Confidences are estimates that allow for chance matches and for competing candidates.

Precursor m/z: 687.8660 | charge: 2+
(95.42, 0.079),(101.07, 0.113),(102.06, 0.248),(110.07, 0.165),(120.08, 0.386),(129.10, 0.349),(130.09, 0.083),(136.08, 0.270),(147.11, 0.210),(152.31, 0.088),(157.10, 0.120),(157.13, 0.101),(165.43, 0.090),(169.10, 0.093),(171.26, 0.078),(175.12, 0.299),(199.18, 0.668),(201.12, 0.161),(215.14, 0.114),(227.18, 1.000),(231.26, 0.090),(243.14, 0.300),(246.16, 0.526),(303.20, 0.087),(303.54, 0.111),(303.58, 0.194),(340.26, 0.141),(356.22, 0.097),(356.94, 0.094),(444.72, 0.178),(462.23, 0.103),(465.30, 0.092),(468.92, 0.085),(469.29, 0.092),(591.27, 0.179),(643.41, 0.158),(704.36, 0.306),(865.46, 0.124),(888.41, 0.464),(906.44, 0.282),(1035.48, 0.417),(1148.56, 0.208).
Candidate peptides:
1. ILIEW(+15.99)LETDAR (good, 90%)
Modifications: oxidation on W5
Chemical formula: C62H99N15O20
Precursor error: -1.2 ppm
Share of listed intensity explained: 62%
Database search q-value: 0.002
Neutral mass: 1373.717 Da
Order not fixed by the main ion series: T8-D9
Identified fragments: 102.06 = immonium E | 175.12 = y1 | 199.18 = a2 | 215.14 = internal-IE-CO | 227.18 = b2 | 243.14 = internal-IE | 246.16 = y2 | 340.26 = b3 | 356.22 = internal-LIE | 444.72 = y7-H2O 2+ | 462.23 = y4 | 469.29 = b4 | 591.27 = y5 | 704.36 = y6 | 888.41 = y7-H2O | 906.44 = y7 | 1035.48 = y8 | 1148.56 = y9

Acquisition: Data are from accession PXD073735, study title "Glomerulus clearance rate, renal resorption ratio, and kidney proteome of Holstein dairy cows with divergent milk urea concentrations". Sample species: Bos taurus. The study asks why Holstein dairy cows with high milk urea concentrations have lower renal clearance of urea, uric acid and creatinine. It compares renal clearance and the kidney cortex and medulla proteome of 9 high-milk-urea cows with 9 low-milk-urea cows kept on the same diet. Conditions of this sample: strain: German Holstein; material: kidney cortex and medulla; medium: total mixed ration, 15% crude protein. Digestion of the proteins employed trypsin. Mass spectrometer: Q Exactive HF.